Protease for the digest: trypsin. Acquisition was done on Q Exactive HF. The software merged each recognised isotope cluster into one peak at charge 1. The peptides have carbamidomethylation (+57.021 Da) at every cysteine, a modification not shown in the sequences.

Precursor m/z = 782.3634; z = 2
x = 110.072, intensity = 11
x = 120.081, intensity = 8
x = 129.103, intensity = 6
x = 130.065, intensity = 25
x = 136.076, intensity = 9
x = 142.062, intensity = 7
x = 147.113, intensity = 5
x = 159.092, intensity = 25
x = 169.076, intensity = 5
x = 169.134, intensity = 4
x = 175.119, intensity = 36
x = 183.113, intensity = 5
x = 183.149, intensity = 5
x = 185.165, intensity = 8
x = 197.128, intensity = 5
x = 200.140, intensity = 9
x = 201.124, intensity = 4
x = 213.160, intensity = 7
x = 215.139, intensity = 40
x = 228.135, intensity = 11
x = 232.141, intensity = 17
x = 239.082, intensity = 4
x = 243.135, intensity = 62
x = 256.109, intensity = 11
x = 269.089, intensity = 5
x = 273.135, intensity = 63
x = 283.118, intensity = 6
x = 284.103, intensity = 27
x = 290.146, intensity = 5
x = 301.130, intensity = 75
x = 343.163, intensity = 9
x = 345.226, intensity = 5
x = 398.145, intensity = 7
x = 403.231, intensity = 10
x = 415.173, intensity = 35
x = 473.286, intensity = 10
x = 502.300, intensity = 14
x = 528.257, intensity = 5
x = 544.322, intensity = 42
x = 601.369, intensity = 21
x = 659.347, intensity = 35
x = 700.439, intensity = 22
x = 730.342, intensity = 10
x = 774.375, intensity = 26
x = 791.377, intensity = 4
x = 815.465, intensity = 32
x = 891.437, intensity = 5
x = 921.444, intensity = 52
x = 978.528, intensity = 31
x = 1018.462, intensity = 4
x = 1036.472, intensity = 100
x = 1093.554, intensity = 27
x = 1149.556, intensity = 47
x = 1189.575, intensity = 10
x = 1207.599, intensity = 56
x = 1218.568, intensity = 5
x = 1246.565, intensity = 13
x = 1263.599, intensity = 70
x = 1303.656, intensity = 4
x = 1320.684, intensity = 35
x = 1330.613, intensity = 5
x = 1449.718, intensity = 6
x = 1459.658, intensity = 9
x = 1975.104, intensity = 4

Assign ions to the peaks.
175.119	y1+
232.141	y2+
345.226	y3+
473.286	y5+
544.322	y6+
659.347	y7+
774.375	y8+
921.444	y9+
1036.472	y10+
1149.556	y11+
1263.599	y12+
301.130	b2+
415.173	b3+
528.257	b4+
1018.462	y10-H2O+
1246.565	y12-NH3+
283.118	b2-H2O+
284.103	b2-NH3+
398.145	b3-NH3+
273.135	a2+
200.140	NI-CO internal
228.135	NI internal
343.163	NID internal
120.081	Imm-F
159.092	Imm-W

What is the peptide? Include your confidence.
  NWNIDFDDAGAIGR, 99%

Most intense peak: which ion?
The ion observed at m/z 1036.472 is y10+. It represents the last 10 residues (DFDDAGAIGR), charge 1+.

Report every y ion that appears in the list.
y1, y2, y3, y5, y6, y7, y8, y9, y10, y11 and y12.